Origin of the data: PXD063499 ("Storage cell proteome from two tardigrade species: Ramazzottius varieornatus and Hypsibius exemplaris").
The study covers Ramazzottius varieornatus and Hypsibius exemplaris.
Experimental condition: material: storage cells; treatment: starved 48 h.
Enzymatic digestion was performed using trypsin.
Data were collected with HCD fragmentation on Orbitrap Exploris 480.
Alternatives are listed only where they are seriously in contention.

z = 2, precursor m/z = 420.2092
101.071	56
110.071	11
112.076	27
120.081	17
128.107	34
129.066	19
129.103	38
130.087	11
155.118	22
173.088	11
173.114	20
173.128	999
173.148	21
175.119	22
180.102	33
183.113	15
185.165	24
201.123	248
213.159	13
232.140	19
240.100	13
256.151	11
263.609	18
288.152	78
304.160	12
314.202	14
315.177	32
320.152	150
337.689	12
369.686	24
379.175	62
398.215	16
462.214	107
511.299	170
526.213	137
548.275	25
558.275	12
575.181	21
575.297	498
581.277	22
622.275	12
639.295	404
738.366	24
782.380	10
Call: TVLM[Oxidation]M[Oxidation]GR
Certainty: confident, 99%
Modified residues: oxidation on M4 and oxidation on M5
Chemical formula: C33H62N10O11S2
Monoisotopic mass: 838.4041 Da
Share of listed intensity explained: 82%
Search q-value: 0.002
Precursor neutral mass: 838.404 Da
Explained peaks: 175.119 (y1), 232.140 (y2), 379.175 (y3), 526.213 (y4), 263.609 (y4^2+), 639.295 (y5), 320.152 (y5^2+), 738.366 (y6), 369.686 (y6^2+), 201.123 (b2), 315.177 (y3-CH4SO), 462.214 (y4-CH4SO), 575.297 (y5-CH4SO), 622.275 (y5-NH3), 288.152 (y5-CH4SO^2+), 337.689 (y6-CH4SO^2+), 183.113 (b2-H2O), 173.128 (a2), 185.165 (internal VL-CO), 213.159 (internal VL)